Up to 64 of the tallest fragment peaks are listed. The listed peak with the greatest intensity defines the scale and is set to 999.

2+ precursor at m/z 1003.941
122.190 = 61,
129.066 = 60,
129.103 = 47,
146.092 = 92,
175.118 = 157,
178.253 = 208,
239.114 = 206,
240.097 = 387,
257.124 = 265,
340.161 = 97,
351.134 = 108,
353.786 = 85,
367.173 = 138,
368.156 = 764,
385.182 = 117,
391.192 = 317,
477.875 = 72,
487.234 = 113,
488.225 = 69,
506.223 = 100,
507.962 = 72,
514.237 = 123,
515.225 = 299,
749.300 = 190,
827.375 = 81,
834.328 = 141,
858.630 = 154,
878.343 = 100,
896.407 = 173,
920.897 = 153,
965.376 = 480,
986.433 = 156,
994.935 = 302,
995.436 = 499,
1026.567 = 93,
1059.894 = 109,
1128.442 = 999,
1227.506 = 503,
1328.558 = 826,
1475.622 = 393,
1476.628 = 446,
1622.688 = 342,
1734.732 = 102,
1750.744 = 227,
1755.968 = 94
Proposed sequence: QQQFFTVYSENEDSER
P(correct): 0.99
Chemical formula: C86H123N23O33; Calculated mass: 2005.8654 Da; Share of listed intensity explained: 78%; Observed mass: 2005.867 Da; Stretches of unproven order: N11-E12, S14-E15
Peak identities:
  1128.442 y9
  1328.558 y11
  368.156 b3-NH3
  1227.506 y10
  995.436 prec-H2O(2+)+i
  965.376 y8
  1476.628 y12+i
  1475.622 y12
  240.097 b2-NH3
  1622.688 y13
  391.192 y3
  994.935 prec-H2O(2+)
  515.225 b4-NH3
  257.124 b2
  1750.744 y14
  239.114 b2-H2O
  749.300 y6
  175.118 y1
  367.173 b3-H2O
  514.237 b4-H2O
  385.182 b3
  878.343 y7
  506.223 y4

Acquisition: The enzyme used for digestion was trypsin. Fragment ions were generated by HCD.